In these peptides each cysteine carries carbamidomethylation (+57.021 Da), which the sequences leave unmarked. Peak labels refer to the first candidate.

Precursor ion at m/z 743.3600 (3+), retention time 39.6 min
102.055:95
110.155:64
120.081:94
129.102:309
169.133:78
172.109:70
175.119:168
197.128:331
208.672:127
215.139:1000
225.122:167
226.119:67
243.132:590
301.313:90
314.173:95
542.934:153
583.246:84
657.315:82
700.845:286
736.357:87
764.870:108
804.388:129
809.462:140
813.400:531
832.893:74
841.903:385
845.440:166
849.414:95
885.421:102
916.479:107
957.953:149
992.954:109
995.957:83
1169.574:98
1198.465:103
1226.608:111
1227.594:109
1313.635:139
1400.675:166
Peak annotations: y(1) = 175.119, y(7) = 809.462, y(11) = 1169.574, y(12) = 1226.608, y(13) = 1313.635, y(13)^2 = 657.315, y(14) = 1400.675, y(14)^2 = 700.845, y(15)^2 = 736.357, y(16)^2 = 764.870, y(17)^2 = 813.400, y(18)^2 = 841.903, y(19)^2 = 885.421, y(21)^2 = 992.954, y(17)-H2O^2 = 804.388, y(18)-H2O^2 = 832.893, internal-PGA = 226.119, E immonium = 102.055
Peptide: SRQSSGPGASSGTSGDHGELVVR (very high, 99%)
Modified residues: none | Mass error: +0.2 ppm | Intensity explained: 41% | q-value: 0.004 | Protein match: Isoform 3 of Elongation factor 1-delta (EEF1D, P29692-3) | Position in protein: 37-59 | Neutral mass: 2227.058 Da | Specificity: one end was not made by the enzyme | Order taken from the database: S1-R2, Q3-S4, T13-D16, H17-V22

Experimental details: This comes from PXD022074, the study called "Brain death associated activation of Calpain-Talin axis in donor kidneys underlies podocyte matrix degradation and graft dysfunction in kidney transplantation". Sample source (organism): Homo sapiens. Recorded for this sample: run type: fraction series; material: kidney cortex biopsy, pooled; fraction: gel slice 17. Enzymatic digestion was performed using trypsin. The mass spectrometer used for acquisition was Q Exactive HF.